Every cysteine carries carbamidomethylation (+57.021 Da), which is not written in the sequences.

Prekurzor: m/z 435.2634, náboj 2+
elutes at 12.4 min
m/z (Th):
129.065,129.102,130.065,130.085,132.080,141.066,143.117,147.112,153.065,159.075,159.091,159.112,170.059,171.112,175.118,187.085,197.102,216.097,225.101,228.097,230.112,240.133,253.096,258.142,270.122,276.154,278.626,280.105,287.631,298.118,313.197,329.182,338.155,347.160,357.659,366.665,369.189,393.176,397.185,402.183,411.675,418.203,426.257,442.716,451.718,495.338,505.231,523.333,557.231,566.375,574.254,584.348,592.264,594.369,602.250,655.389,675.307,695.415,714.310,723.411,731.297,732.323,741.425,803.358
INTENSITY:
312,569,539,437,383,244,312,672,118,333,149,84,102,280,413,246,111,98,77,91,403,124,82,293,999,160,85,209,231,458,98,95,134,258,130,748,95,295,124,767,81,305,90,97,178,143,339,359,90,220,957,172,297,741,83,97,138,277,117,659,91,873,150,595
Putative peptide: GRVPLAEK
Posterior probability: 90%
Modifications: none
Elemental formula: C38H68N12O11
Precursor mass error: -0.9 ppm
Matched intensity: 27%
Cleavages seen: 4 of 7
From protein: DNA polymerase alpha subunit B (div-1, Q21625)
Location: 93-100
Taxon: Caenorhabditis elegans
Observed mass: 868.512 Da
Assignments: 147.112 y1; 276.154 y2; 313.197 b3; 523.333 b5; 594.369 b6; 723.411 b7; 129.102 y1-18; 130.085 y1-17; 258.142 y2-18; 329.182 y3-18; 197.102 b2-17; 495.338 a5; 566.375 a6; 695.415 a7; 426.257 precursor-18(2+)

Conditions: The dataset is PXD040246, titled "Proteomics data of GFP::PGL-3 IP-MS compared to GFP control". Sample source (organism): Caenorhabditis elegans. The sample: material: embryos; treatment: heat stress (26 °C); extract: GFP-Trap immunoprecipitation. Digestion of the proteins employed trypsin. Note that the data were acquired on Orbitrap Exploris 480 with HCD fragmentation.